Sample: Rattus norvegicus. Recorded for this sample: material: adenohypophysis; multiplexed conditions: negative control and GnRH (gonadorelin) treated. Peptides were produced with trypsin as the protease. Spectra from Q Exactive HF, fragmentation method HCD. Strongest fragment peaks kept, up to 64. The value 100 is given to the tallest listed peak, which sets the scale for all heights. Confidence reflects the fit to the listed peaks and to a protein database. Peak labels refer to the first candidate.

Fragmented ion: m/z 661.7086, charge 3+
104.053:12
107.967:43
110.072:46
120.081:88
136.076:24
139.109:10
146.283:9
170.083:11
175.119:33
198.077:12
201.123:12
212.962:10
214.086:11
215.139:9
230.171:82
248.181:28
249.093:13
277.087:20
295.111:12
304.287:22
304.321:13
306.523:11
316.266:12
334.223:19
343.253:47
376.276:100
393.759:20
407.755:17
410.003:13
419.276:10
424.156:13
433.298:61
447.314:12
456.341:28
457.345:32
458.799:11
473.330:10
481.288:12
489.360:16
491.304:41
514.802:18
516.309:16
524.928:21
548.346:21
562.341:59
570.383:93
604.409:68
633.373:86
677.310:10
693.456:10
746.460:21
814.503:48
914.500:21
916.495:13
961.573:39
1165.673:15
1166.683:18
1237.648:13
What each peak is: 376.276 (y(1) +K[TMT6plex]) | 491.304 (y(2) +D) | 562.341 (y(3) +A) | 633.373 (y(4) +A) | 746.460 (y(5) +I) | 343.253 (b(1) +[TMT6plex]-I) | 456.341 (b(2) +L) | 570.383 (b(3) +N) | 814.503 (b(5) +PF) | 961.573 (b(6) +F) | 1237.648 (b(8) +M[Oxidation]E) | 277.087 (internal-M[Oxidation]E) | 295.111 (internal-FM[Oxidation]) | 424.156 (internal-FM[Oxidation]E) | 104.053 (M immonium) | 120.081 (F immonium) | 230.171 (tag ion)
Peptide call: [TMT6plex]-ILNPFFM[Oxidation]EIAADK[TMT6plex] - 99%
Mods: a TMT 6/10/11-plex tag on the N-terminus, oxidation on M7 and a TMT 6/10/11-plex tag on K13
Molecular formula: C87[13C]8H149N17[15N]2O24S
Calculated mass: 1982.0953 Da
Precursor mass error: +4.4 ppm
Bond coverage: 10 of 12
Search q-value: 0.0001
Species: Rattus norvegicus
Precursor neutral mass: 1982.104 Da
Residues whose order the peaks leave open: P4-F5, M7-E8